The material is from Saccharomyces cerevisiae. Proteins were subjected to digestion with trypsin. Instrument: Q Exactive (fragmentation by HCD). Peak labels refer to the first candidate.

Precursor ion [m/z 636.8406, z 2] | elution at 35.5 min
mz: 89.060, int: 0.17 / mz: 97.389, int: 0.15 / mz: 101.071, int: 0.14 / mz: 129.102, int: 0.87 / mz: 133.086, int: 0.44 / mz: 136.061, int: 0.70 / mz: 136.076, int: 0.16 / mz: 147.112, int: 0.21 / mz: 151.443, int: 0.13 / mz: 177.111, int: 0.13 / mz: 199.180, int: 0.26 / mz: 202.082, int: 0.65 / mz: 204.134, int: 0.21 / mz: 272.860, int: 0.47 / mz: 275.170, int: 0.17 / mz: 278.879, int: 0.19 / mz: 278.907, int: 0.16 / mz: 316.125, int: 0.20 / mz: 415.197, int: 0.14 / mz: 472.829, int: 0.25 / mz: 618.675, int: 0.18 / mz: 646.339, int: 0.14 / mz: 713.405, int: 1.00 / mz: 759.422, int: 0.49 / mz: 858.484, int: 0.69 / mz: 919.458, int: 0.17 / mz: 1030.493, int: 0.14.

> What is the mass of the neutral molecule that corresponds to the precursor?
The expression (m/z − 1.00728) × 2 evaluates to 1271.667 Da.

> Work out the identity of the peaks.
129.10 = y1-H2O, 147.11 = y1, 202.08 = b2, 204.13 = y2, 275.17 = y3, 316.13 = b3, 415.20 = b4, 646.34 = y6, 759.42 = y7, 858.48 = y8

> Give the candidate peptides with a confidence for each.
NSNVVIIEEAGK (very strong)